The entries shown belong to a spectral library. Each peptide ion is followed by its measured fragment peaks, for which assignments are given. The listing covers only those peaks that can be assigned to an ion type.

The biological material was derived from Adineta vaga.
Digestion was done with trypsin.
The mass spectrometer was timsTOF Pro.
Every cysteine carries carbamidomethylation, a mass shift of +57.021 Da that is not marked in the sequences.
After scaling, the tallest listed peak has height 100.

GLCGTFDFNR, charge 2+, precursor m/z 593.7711
- 218.059[4] internal CG
- 262.117[3] internal FN
- 301.100[3] internal CGT-H2O
- 303.147[6] a3
- 319.106[8] internal CGT
- 331.145[8] b3
- 419.697[8] y7-H2O++
- 436.231[25] y3
- 499.713[9] y8-H2O++
- 500.207[14] y8-NH3++
- 508.714[12] y8++
- 534.232[3] y4-NH3
- 551.258[28] y4
- 556.254[3] y9-H2O++
- 698.326[53] y5
- 781.360[4] y6-H2O
- 799.375[40] y6
- 838.384[19] y7-H2O
- 839.368[8] y7-NH3
- 856.395[100] y7
- 998.415[10] y8-H2O
- 999.391[6] y8-NH3
- 1016.427[35] y8
Assignment confidence: 99%